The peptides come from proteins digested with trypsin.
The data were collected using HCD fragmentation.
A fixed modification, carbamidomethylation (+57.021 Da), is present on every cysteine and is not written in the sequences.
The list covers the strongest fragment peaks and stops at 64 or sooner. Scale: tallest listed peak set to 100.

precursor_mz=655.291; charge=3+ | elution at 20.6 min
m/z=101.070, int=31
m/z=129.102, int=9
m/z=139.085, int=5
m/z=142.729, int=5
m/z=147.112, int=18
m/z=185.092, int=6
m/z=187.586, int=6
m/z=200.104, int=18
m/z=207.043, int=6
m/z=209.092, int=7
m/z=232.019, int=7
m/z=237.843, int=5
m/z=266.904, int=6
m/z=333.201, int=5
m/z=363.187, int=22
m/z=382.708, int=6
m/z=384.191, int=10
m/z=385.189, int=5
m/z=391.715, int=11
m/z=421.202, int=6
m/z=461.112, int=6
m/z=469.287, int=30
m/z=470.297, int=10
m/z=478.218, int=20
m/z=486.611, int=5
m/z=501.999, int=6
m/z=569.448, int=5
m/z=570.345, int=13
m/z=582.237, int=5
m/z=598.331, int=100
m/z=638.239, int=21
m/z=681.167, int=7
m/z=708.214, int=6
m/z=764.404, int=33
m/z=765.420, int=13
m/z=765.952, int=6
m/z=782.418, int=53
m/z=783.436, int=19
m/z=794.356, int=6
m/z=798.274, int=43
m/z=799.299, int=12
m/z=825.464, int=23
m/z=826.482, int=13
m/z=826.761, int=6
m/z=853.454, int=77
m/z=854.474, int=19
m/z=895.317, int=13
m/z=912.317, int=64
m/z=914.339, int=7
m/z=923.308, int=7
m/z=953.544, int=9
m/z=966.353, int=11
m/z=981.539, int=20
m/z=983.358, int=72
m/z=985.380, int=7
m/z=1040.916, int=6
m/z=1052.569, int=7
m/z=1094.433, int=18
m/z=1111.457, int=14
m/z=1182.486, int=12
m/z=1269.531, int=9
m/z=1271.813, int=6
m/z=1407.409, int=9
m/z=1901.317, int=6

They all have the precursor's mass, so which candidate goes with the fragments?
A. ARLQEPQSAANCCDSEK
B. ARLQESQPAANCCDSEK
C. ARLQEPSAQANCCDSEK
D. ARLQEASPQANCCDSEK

C, i.e. ARLQEPSAQANCCDSEK.

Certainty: very strong
Peak assignments: y1 = 147.112, y3 = 363.187, y4 = 478.218, y5 = 638.239, y6 = 798.274, y7 = 912.317, y8 = 983.358, b4 = 469.287, b5 = 598.331, b7 = 782.418, b7²⁺ = 391.715, b8 = 853.454, y1-H2O = 129.102, b7-H2O = 764.404, b7-H2O²⁺ = 382.708, int(PS) = 185.092, int(AQ) = 200.104, imm Q = 101.070